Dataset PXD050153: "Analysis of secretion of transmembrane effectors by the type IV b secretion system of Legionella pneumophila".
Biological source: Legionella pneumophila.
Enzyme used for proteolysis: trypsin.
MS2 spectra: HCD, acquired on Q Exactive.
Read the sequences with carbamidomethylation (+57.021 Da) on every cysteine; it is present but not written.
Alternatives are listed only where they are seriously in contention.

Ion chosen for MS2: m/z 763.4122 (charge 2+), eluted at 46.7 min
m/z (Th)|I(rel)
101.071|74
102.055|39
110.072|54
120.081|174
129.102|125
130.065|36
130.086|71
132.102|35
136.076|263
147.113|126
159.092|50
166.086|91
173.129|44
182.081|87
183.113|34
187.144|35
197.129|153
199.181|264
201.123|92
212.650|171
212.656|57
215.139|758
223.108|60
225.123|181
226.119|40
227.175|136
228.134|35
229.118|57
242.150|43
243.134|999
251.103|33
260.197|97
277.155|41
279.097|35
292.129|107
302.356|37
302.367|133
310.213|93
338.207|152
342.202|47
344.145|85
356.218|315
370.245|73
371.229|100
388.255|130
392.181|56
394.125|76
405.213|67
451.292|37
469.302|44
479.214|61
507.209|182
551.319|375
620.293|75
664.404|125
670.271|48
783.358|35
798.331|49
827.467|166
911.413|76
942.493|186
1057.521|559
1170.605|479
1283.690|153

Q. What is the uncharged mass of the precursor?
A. Take the m/z, subtract 1.00728, multiply what remains by 2, and you get 1524.810 Da.

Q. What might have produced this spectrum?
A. ELIIDDYIYQIK (almost certain, 99%)

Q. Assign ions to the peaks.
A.
101.071  Q immonium
102.055  a(1)
129.102  y(1)-H2O
130.086  y(1)-NH3
136.076  Y immonium
147.113  y(1)
199.181  internal LI-CO
201.123  internal ID-CO
215.139  a(2)
225.123  b(2)-H2O
227.175  internal LI
229.118  internal ID
242.150  internal QI
243.134  b(2)
251.103  internal DY-CO
260.197  y(2)
277.155  internal YI
279.097  internal DY
292.129  internal YQ
338.207  b(3)-H2O
342.202  internal IID
344.145  internal IDD
356.218  b(3)
370.245  y(3)-H2O
371.229  y(3)-NH3
388.255  y(3)
392.181  internal DYI
394.125  internal DDY
405.213  internal IYQ
451.292  b(4)-H2O
469.302  b(4)
507.209  internal IDDY
551.319  y(4)
664.404  y(5)
827.467  y(6)
942.493  y(7)
1057.521  y(8)
1170.605  y(9)
1283.690  y(10)